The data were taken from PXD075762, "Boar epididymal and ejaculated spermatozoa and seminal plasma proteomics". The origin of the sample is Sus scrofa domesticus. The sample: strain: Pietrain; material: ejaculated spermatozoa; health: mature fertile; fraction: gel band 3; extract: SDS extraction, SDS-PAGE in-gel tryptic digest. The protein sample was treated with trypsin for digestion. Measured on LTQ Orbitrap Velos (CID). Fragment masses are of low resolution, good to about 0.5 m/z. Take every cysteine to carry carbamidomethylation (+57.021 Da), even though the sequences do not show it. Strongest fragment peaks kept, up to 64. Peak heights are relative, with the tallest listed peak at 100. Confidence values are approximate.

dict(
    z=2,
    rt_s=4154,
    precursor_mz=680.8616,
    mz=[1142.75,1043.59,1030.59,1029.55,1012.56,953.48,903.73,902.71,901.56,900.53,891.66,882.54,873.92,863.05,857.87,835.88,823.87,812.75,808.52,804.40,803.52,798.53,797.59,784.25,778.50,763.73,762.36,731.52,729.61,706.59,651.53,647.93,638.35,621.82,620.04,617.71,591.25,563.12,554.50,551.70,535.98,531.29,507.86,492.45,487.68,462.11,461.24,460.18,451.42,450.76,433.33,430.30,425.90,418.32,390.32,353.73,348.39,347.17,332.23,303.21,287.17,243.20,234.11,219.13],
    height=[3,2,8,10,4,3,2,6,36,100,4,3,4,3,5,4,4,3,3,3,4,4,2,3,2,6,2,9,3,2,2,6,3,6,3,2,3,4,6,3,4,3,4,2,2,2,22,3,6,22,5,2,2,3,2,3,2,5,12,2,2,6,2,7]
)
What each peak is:
* 900.53 = y8
* 901.56 = y8+i
* 450.76 = y8²⁺
* 461.24 = b4
* 332.23 = b3
* 1029.55 = y9
* 1030.59 = y9+i
* 219.13 = b2
* 347.17 = y3
* 433.33 = a4
* 1012.56 = y9-NH3
* 803.52 = y7
* 882.54 = y8-H2O
* 591.25 = y5-H2O
* 353.73 = y6²⁺
* 1142.75 = y10
* 462.11 = b4+i
* 234.11 = y2
Candidate: AFIEPPPFDLSK
Match confidence: high, 99%
Matched intensity: 62%; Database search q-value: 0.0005; Neutral mass: 1359.709 Da; Residues the ladder does not order: A1-F2, P7-D9, S11-K12